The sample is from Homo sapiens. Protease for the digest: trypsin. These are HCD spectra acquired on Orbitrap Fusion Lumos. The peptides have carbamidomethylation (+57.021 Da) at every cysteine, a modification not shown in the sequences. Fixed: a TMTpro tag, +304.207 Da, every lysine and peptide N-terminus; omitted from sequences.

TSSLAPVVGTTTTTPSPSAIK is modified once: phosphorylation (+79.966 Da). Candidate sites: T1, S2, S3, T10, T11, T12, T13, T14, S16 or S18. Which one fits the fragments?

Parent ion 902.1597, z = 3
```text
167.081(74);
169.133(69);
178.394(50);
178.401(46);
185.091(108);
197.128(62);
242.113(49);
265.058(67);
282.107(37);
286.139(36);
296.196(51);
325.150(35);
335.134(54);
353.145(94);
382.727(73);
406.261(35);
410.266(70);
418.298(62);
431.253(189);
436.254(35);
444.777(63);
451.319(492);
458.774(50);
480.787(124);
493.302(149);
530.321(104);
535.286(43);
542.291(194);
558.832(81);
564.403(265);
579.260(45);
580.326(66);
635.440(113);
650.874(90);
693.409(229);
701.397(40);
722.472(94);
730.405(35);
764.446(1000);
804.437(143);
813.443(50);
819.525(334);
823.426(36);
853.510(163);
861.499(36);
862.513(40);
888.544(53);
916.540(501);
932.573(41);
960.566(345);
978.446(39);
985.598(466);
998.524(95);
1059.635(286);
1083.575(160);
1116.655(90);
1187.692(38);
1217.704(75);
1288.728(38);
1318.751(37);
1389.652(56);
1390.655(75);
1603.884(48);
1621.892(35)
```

With the modification on S16 there is a fit to y7++ at 542.291, y7+ at 1083.575 and b14+ at 1621.892; with it on T14 there is not. y5++ at 410.266, y4+ at 722.472 and y5+ at 819.525: consistent with S16, not with S18. Looking at y7++ at 542.291, y7+ at 1083.575 and b14+ at 1621.892, the match is with S16, not with T13. The modification lies on S16, hence TSSLAPVVGTTTTTPS(+79.97)PSAIK.

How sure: firm, 99%
Annotated peaks: 167.081 internal PS-H2O; 169.133 internal PV-CO; 185.091 internal PS; 197.128 internal PV; 265.058 internal PS(+79.97); 296.196 internal PVV; 406.261 b1+; 410.266 y5++; 444.777 y6-H3PO4++; 451.319 y1+; 542.291 y7++; 564.403 y2+; 580.326 b3+; 635.440 y3+; 693.409 b4+; 722.472 y4+; 764.446 b5+; 819.525 y5+; 823.426 y13++; 861.499 b6+; 888.544 y6-H3PO4+; 932.573 a7+; 960.566 b7+; 985.598 y7-H3PO4+; 1059.635 b8+; 1083.575 y7+; 1116.655 b9+; 1187.692 y9-H3PO4+; 1217.704 b10+; 1318.751 b11+; 1603.884 b14-H2O+; 1621.892 b14+